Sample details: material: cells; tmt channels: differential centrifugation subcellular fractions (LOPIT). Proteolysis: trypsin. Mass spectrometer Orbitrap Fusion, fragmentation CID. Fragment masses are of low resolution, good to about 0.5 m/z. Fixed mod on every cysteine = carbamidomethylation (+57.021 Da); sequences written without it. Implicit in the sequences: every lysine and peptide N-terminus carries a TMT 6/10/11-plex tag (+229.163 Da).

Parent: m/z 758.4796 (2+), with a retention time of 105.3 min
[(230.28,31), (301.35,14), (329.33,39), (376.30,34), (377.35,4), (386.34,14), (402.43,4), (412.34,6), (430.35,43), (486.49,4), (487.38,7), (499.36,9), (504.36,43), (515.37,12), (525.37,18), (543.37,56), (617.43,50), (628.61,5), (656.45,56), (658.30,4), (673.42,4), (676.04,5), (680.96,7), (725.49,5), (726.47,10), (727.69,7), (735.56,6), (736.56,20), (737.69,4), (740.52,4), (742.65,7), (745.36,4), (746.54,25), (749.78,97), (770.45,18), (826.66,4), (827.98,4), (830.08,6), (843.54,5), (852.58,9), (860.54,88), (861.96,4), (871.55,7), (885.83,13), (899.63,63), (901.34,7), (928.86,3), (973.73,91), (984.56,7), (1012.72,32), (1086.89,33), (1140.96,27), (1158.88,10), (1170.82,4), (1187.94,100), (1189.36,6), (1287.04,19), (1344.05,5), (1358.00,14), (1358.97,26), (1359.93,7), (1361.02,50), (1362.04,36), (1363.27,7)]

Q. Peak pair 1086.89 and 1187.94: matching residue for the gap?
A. gap=101.05; residue=threonine (T); residue mass=101.05

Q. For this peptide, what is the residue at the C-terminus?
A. Lysine, written K.

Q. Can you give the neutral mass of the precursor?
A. 1514.945 Da, found by subtracting 1.00728 from the m/z and multiplying the difference by 2.

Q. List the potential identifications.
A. VTIINEIQK, probability 99%

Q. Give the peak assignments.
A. y1 at 376.30; y2 at 504.36; y3 at 617.43; y4 at 746.54; y5 at 860.54; y6 at 973.73; y7 at 1086.89; y8 at 1187.94; b1 at 329.33; b2 at 430.35; b3 at 543.37; b4 at 656.45; b5 at 770.45; b6 at 899.63; b7 at 1012.72; b8 at 1140.96; y2-H2O at 486.49; y5-NH3 at 843.54; y8-NH3 at 1170.82; b2-H2O at 412.34; b3-H2O at 525.37; a1 at 301.35; a2 at 402.43; a3 at 515.37; a4 at 628.61; a5 at 742.65; a6 at 871.55; prec-H2O 2+ at 749.78; y1 M+1 at 377.35

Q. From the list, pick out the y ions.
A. y1, y2, y3, y4, y5, y6, y7 and y8.